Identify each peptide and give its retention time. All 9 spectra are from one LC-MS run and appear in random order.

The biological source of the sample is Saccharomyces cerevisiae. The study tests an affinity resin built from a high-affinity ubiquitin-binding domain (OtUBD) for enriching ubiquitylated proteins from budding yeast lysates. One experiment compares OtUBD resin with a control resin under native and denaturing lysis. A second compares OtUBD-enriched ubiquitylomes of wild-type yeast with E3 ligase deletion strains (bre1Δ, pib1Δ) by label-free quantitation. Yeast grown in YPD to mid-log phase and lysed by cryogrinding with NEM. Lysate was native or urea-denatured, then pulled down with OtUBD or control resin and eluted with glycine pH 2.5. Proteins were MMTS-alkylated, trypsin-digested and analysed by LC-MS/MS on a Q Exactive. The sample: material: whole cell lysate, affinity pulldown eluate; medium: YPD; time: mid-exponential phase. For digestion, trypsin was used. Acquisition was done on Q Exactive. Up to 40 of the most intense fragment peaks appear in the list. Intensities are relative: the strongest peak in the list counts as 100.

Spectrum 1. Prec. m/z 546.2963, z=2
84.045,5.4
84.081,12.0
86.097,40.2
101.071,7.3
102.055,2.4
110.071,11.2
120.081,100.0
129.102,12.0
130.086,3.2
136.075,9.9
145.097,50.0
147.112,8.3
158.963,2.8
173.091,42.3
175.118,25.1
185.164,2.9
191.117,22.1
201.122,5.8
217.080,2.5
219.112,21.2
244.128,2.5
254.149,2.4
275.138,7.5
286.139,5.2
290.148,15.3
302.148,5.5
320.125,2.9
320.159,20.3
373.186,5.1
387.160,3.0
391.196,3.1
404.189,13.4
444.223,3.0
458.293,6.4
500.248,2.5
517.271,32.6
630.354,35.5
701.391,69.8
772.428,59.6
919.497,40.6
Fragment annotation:
175.12 → y1 +R
290.15 → y2 +D
404.19 → y3 +N
517.27 → y4 +I
630.35 → y5 +L
701.39 → y6 +A
772.43 → y7 +A
919.50 → y8 +F
173.09 → b2 +TA
320.16 → b3 +F
391.20 → b4 +A
387.16 → y3-NH3
500.25 → y4-NH3
302.15 → b3-H2O
373.19 → b4-H2O
444.22 → b5-H2O
145.10 → a2
191.12 → AF-CO internal
219.11 → AF internal
86.10 → Imm-L/I
120.08 → Imm-F
Best match: TAFAALINDR - 99%
tR = 105.9 min

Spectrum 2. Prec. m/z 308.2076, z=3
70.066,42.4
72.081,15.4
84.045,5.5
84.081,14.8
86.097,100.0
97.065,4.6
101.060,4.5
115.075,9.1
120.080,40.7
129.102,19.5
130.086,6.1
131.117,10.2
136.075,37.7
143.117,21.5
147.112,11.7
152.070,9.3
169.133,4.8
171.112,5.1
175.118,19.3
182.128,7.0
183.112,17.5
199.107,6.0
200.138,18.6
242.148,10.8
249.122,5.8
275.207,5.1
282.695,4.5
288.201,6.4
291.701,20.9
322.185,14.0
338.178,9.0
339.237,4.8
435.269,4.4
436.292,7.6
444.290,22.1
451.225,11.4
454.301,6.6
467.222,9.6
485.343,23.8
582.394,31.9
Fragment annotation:
147.11 → y1 +K
275.21 → y2 +K
485.34 → y4 +PL
582.39 → y5 +P
291.70 → y5 2+
242.15 → b2 +LQ
129.10 → y1-H2O
130.09 → y1-NH3
339.24 → PLK internal
436.29 → PPLK internal
70.07 → Imm-P
72.08 → Imm-V
84.05 → Imm-Q-NH3
84.08 → Imm-K-NH3
86.10 → Imm-L/I
Best match: LQVPPLKK - 98%
tR = 60.5 min

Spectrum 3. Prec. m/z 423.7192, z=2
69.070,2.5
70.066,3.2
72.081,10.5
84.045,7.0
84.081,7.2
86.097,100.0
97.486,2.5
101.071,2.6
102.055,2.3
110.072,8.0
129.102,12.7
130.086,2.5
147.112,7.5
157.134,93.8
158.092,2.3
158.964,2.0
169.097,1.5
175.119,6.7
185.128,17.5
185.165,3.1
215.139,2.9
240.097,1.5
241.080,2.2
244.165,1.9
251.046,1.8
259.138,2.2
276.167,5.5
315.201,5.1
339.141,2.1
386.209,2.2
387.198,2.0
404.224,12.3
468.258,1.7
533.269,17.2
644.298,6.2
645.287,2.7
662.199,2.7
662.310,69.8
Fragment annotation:
175.12 → y1 +R
276.17 → y2 +T
404.22 → y3 +Q
533.27 → y4 +E
662.31 → y5 +E
185.13 → b2 +AI
158.09 → y1-NH3
259.14 → y2-NH3
387.20 → y3-NH3
644.30 → y5-H2O
645.29 → y5-NH3
157.13 → a2
84.05 → Imm-E-H2O
86.10 → Imm-L/I
101.07 → Imm-Q
102.06 → Imm-E
Best match: AIEEQTR - 99%
tR = 24.3 min

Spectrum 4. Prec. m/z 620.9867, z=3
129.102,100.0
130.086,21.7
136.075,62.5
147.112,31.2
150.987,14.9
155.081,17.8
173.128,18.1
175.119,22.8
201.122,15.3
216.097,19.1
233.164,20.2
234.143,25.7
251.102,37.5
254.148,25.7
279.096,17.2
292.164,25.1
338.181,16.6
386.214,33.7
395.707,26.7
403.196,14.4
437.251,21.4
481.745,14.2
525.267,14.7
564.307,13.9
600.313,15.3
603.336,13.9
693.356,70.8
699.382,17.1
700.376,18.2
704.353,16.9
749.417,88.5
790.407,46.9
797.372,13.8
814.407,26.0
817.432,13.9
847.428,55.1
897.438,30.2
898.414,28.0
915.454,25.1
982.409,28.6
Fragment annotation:
147.11 → y1 +K
525.27 → y4 +SYQ
693.36 → y6 +PA
790.41 → y7 +P
395.71 → y7 2+
847.43 → y8 +G
201.12 → b2 +LS
338.18 → b3 +H
437.25 → b4 +V
600.31 → b5 +Y
699.38 → b6 +V
814.41 → b7 +D
915.45 → b8 +T
129.10 → y1-H2O
130.09 → y1-NH3
897.44 → b8-H2O
173.13 → a2
155.08 → GP internal
251.10 → SY internal
254.15 → VGP internal
136.08 → Imm-Y
Best match: LSHVYVDTVGPPASYQK - 99%
tR = 80.5 min

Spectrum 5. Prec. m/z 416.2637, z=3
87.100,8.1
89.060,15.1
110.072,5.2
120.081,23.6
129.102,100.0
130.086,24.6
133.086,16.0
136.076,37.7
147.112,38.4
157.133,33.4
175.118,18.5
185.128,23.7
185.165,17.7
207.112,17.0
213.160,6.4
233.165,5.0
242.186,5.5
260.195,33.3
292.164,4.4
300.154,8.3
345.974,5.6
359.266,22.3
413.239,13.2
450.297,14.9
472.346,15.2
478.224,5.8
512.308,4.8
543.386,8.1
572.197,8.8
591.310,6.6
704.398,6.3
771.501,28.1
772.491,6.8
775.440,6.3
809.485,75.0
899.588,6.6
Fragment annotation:
147.11 → y1 +K
260.20 → y2 +L
359.27 → y3 +V
472.35 → y4 +L
543.39 → y5 +A
771.50 → y7 +DL
899.59 → y8 +K
450.30 → y8 2+
185.13 → b2 +LA
591.31 → b5 +YKD
704.40 → b6 +L
775.44 → b7 +A
129.10 → y1-H2O
130.09 → y1-NH3
242.19 → y2-H2O
157.13 → a2
185.17 → LV-CO internal
213.16 → LV internal
292.16 → YK internal
300.15 → DLA internal
413.24 → DLAL internal
136.08 → Imm-Y
Best match: LAYKDLALVLK - 99%
tR = 122.3 min

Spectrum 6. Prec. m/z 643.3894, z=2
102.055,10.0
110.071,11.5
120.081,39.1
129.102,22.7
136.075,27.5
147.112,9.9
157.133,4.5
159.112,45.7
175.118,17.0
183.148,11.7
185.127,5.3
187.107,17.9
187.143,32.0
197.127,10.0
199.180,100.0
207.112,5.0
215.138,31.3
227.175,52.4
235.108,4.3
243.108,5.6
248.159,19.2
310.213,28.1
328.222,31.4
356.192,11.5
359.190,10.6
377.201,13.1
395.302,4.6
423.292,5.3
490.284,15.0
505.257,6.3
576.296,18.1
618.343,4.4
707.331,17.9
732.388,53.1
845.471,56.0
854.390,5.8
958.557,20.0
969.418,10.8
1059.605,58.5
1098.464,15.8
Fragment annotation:
147.11 → y1 +K
248.16 → y2 +T
377.20 → y3 +E
490.28 → y4 +I
618.34 → y5 +Q
732.39 → y6 +N
845.47 → y7 +I
958.56 → y8 +L
1059.61 → y9 +T
227.18 → b2 +LL
328.22 → b3 +T
129.10 → y1-H2O
359.19 → y3-H2O
310.21 → b3-H2O
423.29 → b4-H2O
199.18 → a2
187.14 → LT-CO internal
197.13 → LT-H2O internal
215.14 → LT internal
243.11 → NQ internal
356.19 → INQ internal
102.06 → Imm-E
Best match: LLTLINQIETK - 99%
tR = 125.5 min

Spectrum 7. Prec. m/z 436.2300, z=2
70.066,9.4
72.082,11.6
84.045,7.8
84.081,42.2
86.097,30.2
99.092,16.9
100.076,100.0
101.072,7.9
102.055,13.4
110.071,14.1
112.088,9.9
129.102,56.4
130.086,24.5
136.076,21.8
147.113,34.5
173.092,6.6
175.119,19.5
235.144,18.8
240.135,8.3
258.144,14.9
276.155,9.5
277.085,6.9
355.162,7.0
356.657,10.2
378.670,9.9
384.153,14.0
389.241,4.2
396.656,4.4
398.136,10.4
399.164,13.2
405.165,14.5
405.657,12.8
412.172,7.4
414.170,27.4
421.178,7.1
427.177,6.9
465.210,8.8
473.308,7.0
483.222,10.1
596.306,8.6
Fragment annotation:
147.11 → y1 +K
276.16 → y2 +E
389.24 → y3 +I
355.16 → b3 +(pyro)-QDK
483.22 → b4 +Q
596.31 → b5 +I
129.10 → y1-H2O
130.09 → y1-NH3
258.14 → y2-H2O
465.21 → b4-H2O
84.05 → a1
84.08 → Imm-K-NH3
86.10 → Imm-L/I
101.07 → Imm-Q
102.06 → Imm-E
Best match: (pyro)-QDKQIEK - 99%
tR = 25.9 min

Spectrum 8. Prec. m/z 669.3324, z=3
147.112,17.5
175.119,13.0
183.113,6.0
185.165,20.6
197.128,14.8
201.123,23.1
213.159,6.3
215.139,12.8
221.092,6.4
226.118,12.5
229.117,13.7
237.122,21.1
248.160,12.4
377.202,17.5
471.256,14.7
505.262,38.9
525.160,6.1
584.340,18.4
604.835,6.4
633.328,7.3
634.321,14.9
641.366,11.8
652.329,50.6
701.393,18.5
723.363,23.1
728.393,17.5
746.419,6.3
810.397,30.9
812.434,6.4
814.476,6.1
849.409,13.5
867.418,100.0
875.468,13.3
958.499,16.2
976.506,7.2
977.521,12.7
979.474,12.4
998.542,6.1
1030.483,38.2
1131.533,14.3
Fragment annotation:
147.11 → y1 +K
377.20 → y3 +TE
505.26 → y5 +GA
652.33 → y6 +F
723.36 → y7 +A
810.40 → y8 +S
867.42 → y9 +G
1030.48 → y10 +Y
1131.53 → y11 +T
471.26 → b4
584.34 → b5 +I
641.37 → b6 +G
728.39 → b7 +S
875.47 → b8 +F
976.51 → b9 +T
634.32 → y6-H2O
849.41 → y9-H2O
226.12 → b2-NH3
958.50 → b9-H2O
185.17 → VI-CO internal
201.12 → EV-CO internal
213.16 → VI internal
221.09 → YG internal
229.12 → EV internal
Best match: NKEVIGSFTYGSAFGATEK - 99%
tR = 108.8 min

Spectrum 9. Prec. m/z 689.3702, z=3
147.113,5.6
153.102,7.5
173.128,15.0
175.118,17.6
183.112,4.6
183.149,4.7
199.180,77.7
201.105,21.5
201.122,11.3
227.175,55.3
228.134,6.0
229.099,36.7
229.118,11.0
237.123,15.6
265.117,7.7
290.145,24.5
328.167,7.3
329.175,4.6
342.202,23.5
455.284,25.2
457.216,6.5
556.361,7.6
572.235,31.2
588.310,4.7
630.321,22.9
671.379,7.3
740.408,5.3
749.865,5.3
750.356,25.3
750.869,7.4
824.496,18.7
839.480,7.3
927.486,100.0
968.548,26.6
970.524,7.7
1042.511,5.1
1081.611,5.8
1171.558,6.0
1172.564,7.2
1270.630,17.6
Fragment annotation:
175.12 → y1 +R
290.15 → y2 +D
630.32 → y5 +PKD
927.49 → y8 +PSL
1042.51 → y9 +D
1171.56 → y10 +E
1270.63 → y11 +V
749.87 → y13 2+ +PM
227.18 → b2 +LI
455.28 → b4 +LD
199.18 → a2
173.13 → SL-CO internal
183.11 → SL-H2O internal
201.11 → PM-CO internal
201.12 → SL internal
229.10 → PM internal
229.12 → LD internal
328.17 → PMV internal
342.20 → ILD internal
572.24 → PMVED internal
1172.56 → y10 isotope
Best match: LILDIPMVEDPSLPKDDR - 90%
tR = 148.7 min